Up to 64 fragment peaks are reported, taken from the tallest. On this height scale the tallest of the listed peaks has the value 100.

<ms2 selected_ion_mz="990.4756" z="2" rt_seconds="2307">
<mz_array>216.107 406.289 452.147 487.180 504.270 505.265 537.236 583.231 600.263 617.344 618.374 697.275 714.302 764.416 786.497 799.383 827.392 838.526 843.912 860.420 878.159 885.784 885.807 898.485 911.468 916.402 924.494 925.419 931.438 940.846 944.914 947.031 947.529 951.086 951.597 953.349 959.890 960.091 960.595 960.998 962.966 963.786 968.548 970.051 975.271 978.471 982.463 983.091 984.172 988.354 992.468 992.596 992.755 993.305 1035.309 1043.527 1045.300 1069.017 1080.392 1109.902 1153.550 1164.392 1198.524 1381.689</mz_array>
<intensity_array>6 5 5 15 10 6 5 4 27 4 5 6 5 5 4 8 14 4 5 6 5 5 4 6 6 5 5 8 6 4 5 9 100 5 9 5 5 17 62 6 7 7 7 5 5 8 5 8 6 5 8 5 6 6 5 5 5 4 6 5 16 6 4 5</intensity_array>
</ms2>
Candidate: DQDQINIGNAM[Oxidation]FIEKDL - 0.99
Modified residues: oxidation on M11 | Chemical formula: C84H134N22O31S | Calculated mass: 1978.9306 Da | Mass error: +3.0 ppm | Share of listed intensity explained: 23% | Cleavages seen: 8 of 16 | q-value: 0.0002 | Order not fixed by the main ion series: D1-Q4, G8-A10, E14-L17
Identified fragments: 600.263 -> b5 | 1153.550 -> y10 | 487.180 -> b4 | 827.392 -> b7 | 504.270 -> y4 | 860.420 -> y15-NH3++ | 697.275 -> b6-NH3 | 911.468 -> y7 | 764.416 -> y6 | 714.302 -> b6 | 537.236 -> internal-M[Oxidation]FIE | 916.402 -> b16-NH3++ | 617.344 -> y5 | 1198.524 -> b11-H2O | 583.231 -> b5-NH3

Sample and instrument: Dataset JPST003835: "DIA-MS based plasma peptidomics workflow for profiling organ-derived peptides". Sample origin: Mus musculus. Recorded for this sample: material: pancreas; extract: endogenous peptide extract. These peptides were analyzed without prior protease digestion. Measured on timsTOF HT.